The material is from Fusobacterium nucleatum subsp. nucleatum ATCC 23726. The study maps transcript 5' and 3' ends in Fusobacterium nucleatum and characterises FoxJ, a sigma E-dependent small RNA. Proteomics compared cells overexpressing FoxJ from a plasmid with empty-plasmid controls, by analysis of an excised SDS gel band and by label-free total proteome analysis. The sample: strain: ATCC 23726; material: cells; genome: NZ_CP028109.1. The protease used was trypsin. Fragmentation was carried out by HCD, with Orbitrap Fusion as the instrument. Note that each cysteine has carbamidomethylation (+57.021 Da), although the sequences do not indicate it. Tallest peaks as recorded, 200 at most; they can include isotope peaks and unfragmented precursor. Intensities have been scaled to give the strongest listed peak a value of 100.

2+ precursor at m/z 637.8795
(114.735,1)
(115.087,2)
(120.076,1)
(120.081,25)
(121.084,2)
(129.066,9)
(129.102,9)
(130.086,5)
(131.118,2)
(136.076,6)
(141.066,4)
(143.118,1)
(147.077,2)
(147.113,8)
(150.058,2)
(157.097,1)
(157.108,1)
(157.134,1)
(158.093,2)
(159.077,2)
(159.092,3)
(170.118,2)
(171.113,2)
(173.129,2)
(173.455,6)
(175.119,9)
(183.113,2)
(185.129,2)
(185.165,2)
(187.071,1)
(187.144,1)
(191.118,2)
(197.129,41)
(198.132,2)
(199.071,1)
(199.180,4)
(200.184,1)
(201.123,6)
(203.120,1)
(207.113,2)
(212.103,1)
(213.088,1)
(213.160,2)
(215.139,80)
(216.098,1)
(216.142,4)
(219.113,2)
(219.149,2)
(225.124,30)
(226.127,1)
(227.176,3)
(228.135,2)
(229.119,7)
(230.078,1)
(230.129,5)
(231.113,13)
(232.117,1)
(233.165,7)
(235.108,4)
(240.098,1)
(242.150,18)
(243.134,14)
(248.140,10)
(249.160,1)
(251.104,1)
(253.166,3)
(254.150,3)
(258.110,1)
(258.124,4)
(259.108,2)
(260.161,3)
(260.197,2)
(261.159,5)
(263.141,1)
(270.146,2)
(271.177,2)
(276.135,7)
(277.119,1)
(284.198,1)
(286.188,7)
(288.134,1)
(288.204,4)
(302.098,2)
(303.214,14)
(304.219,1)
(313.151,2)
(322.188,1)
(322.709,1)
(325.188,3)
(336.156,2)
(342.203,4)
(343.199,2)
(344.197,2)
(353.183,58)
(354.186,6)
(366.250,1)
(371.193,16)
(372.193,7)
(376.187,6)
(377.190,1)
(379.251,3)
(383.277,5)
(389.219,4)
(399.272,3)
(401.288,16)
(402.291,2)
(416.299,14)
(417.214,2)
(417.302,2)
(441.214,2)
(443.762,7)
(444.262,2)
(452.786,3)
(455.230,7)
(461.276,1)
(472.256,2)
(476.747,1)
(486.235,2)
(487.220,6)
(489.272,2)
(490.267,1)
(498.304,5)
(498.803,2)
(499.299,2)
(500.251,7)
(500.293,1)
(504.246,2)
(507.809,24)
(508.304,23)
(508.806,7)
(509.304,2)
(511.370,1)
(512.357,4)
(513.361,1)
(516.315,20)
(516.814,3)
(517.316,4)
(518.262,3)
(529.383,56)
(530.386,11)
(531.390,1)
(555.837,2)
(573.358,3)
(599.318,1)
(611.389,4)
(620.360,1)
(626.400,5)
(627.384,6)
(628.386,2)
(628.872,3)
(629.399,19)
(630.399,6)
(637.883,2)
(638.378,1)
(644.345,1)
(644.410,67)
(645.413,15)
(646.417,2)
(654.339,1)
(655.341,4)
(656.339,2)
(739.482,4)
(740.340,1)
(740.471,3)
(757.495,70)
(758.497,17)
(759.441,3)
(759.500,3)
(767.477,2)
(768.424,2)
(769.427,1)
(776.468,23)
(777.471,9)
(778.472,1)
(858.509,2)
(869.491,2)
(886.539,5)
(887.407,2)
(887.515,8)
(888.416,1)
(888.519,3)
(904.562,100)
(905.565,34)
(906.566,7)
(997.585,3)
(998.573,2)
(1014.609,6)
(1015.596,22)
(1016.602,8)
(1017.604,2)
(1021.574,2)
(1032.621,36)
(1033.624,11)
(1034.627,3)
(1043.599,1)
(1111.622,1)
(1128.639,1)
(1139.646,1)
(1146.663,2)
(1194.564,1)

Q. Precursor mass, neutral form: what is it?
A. 1273.744 Da, which is the difference m/z − 1.00728 multiplied by 2.

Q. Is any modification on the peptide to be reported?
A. None to report.

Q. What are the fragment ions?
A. [(147.113, "y1"), (303.214, "y2"), (416.299, "y3"), (529.383, "y4"), (644.410, "y5"), (322.709, "y5 2+"), (757.495, "y6"), (379.251, "y6 2+"), (904.562, "y7"), (452.786, "y7 2+"), (1032.621, "y8"), (573.358, "y9 2+"), (243.134, "b2"), (371.193, "b3"), (518.262, "b4"), (1128.639, "b9"), (129.102, "y1-H2O"), (130.086, "y1-NH3"), (286.188, "y2-NH3"), (399.272, "y3-NH3"), (511.370, "y4-H2O"), (512.357, "y4-NH3"), (626.400, "y5-H2O"), (627.384, "y5-NH3"), (739.482, "y6-H2O"), (740.471, "y6-NH3"), (1014.609, "y8-H2O"), (1015.596, "y8-NH3"), (507.809, "y8-H2O 2+"), (508.304, "y8-NH3 2+"), (225.124, "b2-H2O"), (353.183, "b3-H2O"), (500.251, "b4-H2O"), (1111.622, "b9-NH3"), (215.139, "a2"), (343.199, "a3"), (490.267, "a4"), (628.872, "parent-H2O 2+"), (199.180, "LL-CO internal"), (201.123, "LD-CO internal"), (227.176, "LL internal"), (229.119, "LD internal"), (233.165, "FL-CO internal"), (242.150, "LQ internal"), (248.140, "QF-CO internal"), (261.159, "FL internal"), (276.135, "QF internal"), (342.203, "LDL internal"), (376.187, "FLD internal"), (383.277, "LLR internal"), (389.219, "LQF internal"), (489.272, "FLDL internal"), (498.304, "DLLR internal"), (504.246, "QFLD internal"), (120.081, "Imm-F"), (121.084, "Imm-F M+1"), (200.184, "LL-CO internal M+1"), (216.142, "a2 M+1"), (226.127, "b2-H2O M+1"), (304.219, "y2 M+1"), (354.186, "b3-H2O M+1"), (372.193, "b3 M+1"), (377.190, "FLD internal M+1"), (417.302, "y3 M+1"), (508.806, "y8-NH3 2+ M+1"), (509.304, "y8-NH3 2+ M+2"), (513.361, "y4-NH3 M+1"), (530.386, "y4 M+1"), (531.390, "y4 M+2"), (628.386, "y5-NH3 M+1"), (645.413, "y5 M+1"), (646.417, "y5 M+2"), (758.497, "y6 M+1"), (759.500, "y6 M+2"), (905.565, "y7 M+1"), (906.566, "y7 M+2"), (1016.602, "y8-NH3 M+1"), (1017.604, "y8-NH3 M+2"), (1033.624, "y8 M+1"), (1034.627, "y8 M+2")]

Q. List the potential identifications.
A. ELQFLDLLRK
Posterior probability: 99%